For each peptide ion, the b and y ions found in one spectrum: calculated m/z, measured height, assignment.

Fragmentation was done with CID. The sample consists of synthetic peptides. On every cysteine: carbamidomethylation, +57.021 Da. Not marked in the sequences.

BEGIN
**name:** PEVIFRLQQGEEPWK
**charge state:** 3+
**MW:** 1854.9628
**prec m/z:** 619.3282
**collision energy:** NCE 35
M/Z INTENSITY ion
227.1026 99 b2
280.1474 2 y4++
326.1711 72 b3
333.1921 3 y2
344.6687 1 y5++
371.7159 8 b6++
373.1794 1 y6++
428.2580 8 b7++
430.2449 47 y3
437.2087 3 y7++
439.2551 20 b4
492.2873 16 b8++
501.2380 3 y8++
556.3166 15 b9++
557.7800 4 y9++
559.2875 30 y4
584.8273 6 b10++
586.3235 10 b5
635.8306 39 y10++
649.3486 15 b11++
688.3301 3 y5
709.3647 173 y11++
713.8699 32 b12++
742.4246 9 b6
745.3515 25 y6
762.3963 11 b13++
765.9068 304 y12++
815.4410 999 y13++
855.4359 15 b14++
855.5087 15 b7
873.4101 14 y7
879.9623 240 y14++
983.5673 10 b8
1001.4687 4 y8
1111.6259 5 b9
1114.5527 8 y9
1168.6473 1 b10
1270.6538 1 y10
1297.6899 3 b11
1417.7223 1 y11
1426.7325 5 b12
END

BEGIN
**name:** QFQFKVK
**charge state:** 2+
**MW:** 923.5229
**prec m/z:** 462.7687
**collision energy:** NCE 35
M/Z INTENSITY ion
147.1128 235 y1
246.1812 373 y2
261.1759 7 y4++
276.1343 291 b2
325.2052 97 y5++
340.1818 12 b5++
374.2762 323 y3
389.7159 98 b6++
398.7394 185 y6++
404.1928 144 b3
521.3446 641 y4
551.2612 61 b4
649.4032 999 y5
679.3562 97 b5
778.4246 458 b6
796.4716 229 y6
END

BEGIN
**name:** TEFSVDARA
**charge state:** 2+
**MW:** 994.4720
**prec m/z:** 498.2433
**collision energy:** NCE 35
M/Z INTENSITY ion
231.0975 183 b2
246.1561 10 y2
266.1479 1 y5++
317.1932 73 y3
378.1660 55 b3
383.1981 142 y7++
432.2201 319 y4
453.7194 999 b8++
465.1980 99 b4
531.2885 96 y5
564.2664 103 b5
618.3206 106 y6
679.2933 49 b6
750.3304 8 b7
765.3890 368 y7
894.4316 2 y8
906.4316 28 b8
END

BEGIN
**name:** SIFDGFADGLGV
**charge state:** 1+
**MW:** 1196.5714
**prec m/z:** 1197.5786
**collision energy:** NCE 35
M/Z INTENSITY ion
345.2133 2 y4
460.2402 8 y5
463.2187 3 b4
520.2402 27 b5
531.2773 75 y6
667.3086 42 b6
678.3457 24 y7
735.3672 140 y8
738.3457 89 b7
850.3941 73 y9
853.3727 273 b8
910.3941 158 b9
997.4625 209 y10
1023.4782 999 b10
1080.4996 343 b11
END

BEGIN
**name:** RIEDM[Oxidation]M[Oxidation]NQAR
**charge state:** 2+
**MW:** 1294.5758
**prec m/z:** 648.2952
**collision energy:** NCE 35
M/Z INTENSITY ion
246.1561 8 y2
270.1924 17 b2
374.2146 13 y3
399.2350 110 b3
461.6915 23 b7++
488.2576 25 y4
514.2620 999 b4
525.7208 28 b8++
561.2393 38 b9++
570.2446 72 y9++
635.2930 28 y5
661.2974 11 b5
782.3284 642 y6
808.3328 18 b6
897.3553 66 y7
922.3757 28 b7
1026.3979 11 y8
1050.4343 22 b8
1121.4714 48 b9
1139.4819 29 y9
END

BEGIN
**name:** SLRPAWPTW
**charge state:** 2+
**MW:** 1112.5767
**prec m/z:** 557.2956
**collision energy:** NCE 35
M/Z INTENSITY ion
201.1234 7 b2
205.0972 46 y1
263.1608 1 b5++
306.1448 19 y2
356.2005 2 b6++
357.2245 104 b3
403.1976 783 y3
454.2773 4 b4
455.2507 57 b8++
457.2376 6 y7++
525.3143 48 b5
589.2769 40 y4
660.3140 1 y5
711.3937 999 b6
757.3668 107 y6
808.4464 10 b7
909.4941 169 b8
913.4679 22 y7
1026.5520 1 y8
END

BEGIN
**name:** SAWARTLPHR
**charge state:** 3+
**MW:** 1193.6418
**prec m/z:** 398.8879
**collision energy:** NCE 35
M/Z INTENSITY ion
156.5926 1 y2++
159.0764 143 b2
175.1190 27 y1
205.1190 73 y3++
261.6610 4 y4++
286.6506 7 b5++
312.1779 18 y2
312.1848 18 y5++
337.1745 27 b6++
345.1557 33 b3
390.2354 67 y6++
393.7165 7 b7++
409.2306 415 y3
416.1928 10 b4
425.7539 194 y7++
442.2429 9 b8++
510.7723 10 b9++
518.7936 999 y8++
522.3147 6 y4
554.3121 34 y9++
572.2939 26 b5
623.3624 7 y5
673.3416 31 b6
779.4635 1 y6
786.4257 22 b7
END

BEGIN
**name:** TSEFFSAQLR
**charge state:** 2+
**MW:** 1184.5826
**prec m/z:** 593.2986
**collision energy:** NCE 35
M/Z INTENSITY ion
175.1190 39 y1
189.0870 59 b2
288.2030 184 y2
318.1296 150 b3
361.2032 32 y6++
416.2616 297 y3
434.7374 19 y7++
465.1980 342 b4
487.2987 315 y4
499.2587 168 y8++
542.7747 65 y9++
574.3307 919 y5
612.2664 203 b5
699.2985 95 b6
721.3992 999 y6
770.3356 85 b7
868.4676 715 y7
898.3941 112 b8
997.5101 345 y8
1011.4782 124 b9
1084.5422 12 y9
END

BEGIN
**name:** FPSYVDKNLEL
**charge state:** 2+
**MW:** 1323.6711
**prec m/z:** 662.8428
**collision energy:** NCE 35
M/Z INTENSITY ion
245.1284 17 b2
261.1445 49 y2
332.1605 19 b3
366.2003 1 y6++
374.2286 5 y3
415.7346 3 y7++
419.2107 9 b7++
476.2322 10 b8++
488.2715 5 y4
495.2238 33 b4
497.2662 16 y8++
532.7742 75 b9++
540.7822 34 y9++
589.3086 110 y10++
594.2922 56 b5
597.2955 999 b10++
616.3665 24 y5
709.3192 35 b6
731.3934 47 y6
830.4618 50 y7
837.4141 20 b7
951.4570 23 b8
993.5251 27 y8
1064.5411 79 b9
1080.5571 56 y9
1177.6100 9 y10
1193.5837 34 b10
END

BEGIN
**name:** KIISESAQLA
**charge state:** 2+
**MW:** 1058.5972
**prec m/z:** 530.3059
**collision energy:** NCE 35
M/Z INTENSITY ion
203.1390 193 y2
242.1863 23 b2
286.1761 3 b5++
331.1976 39 y3
355.2704 214 b3
365.2107 6 b7++
402.2347 31 y4
429.2400 126 b8++
442.3024 50 b4
485.7820 999 b9++
489.2667 150 y5
571.3450 197 b5
618.3093 37 y6
658.3770 48 b6
705.3414 203 y7
729.4141 99 b7
818.4254 36 y8
857.4727 717 b8
931.5095 2 y9
970.5568 21 b9
END

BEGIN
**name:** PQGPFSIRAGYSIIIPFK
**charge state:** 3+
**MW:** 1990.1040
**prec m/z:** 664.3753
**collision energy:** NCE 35
M/Z INTENSITY ion
226.1186 49 b2
283.1401 19 b3
294.1812 16 y2
309.2047 1 y5++
380.1928 2 b4
391.2340 187 y3
409.2627 6 y7++
442.2429 13 b8++
477.7614 10 b9++
490.7944 6 y8++
504.3181 36 y4
506.2722 12 b10++
519.3051 2 y9++
527.2612 17 b5
554.8237 8 y10++
587.8038 21 b11++
614.2933 18 b6
617.4021 34 y5
631.3198 16 b12++
632.8743 43 y11++
689.4163 31 y12++
727.3774 13 b7
730.4861 36 y6
732.9323 26 y13++
744.4039 143 b14++
800.9459 80 b15++
806.4665 6 y14++
817.5182 20 y7
849.4723 14 b16++
854.9929 132 y15++
883.4785 999 b8
883.5036 999 y16++
923.0065 17 b17++
947.5329 115 y17++
954.5156 16 b9
980.5815 6 y8
1011.5370 7 b10
1037.6030 6 y9
1108.6401 7 y10
1174.6003 5 b11
1261.6324 1 b12
1264.7412 5 y11
1374.7164 6 b13
1377.8253 16 y12
1487.8005 6 b14
1600.8846 1 b15
END

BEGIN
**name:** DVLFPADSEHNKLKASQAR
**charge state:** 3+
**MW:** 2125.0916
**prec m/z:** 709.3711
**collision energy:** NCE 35
M/Z INTENSITY ion
215.1026 27 b2
231.1270 1 y4++
246.1561 1 y2
328.1867 77 b3
330.6930 1 y6++
374.2146 1 y3
387.2350 1 y7++
451.2825 2 y8++
461.2467 4 y4
475.2551 34 b4
508.3040 3 y9++
532.2838 16 y5
572.3079 3 b5
576.8334 6 y10++
613.2778 1 b11++
641.3547 4 y11++
643.3450 2 b6
660.3787 10 y6
677.3253 10 b12++
684.8707 59 y12++
733.8674 3 b13++
742.3842 21 y13++
758.3719 7 b7
773.4628 7 y7
777.9028 31 y14++
797.9149 6 b14++
826.4291 999 y15++
833.4334 3 b15++
876.9494 2 b16++
899.9634 227 y16++
956.5054 129 y17++
974.4465 2 b9
976.4973 3 b18++
1006.0396 1 y18++
1015.6007 1 y9
1111.5055 1 b10
1152.6597 2 y10
1225.5483 1 b11
1281.7021 1 y11
1353.6433 1 b12
1368.7343 1 y12
1466.7274 1 b13
1554.7983 1 y14
1651.8511 1 y15
END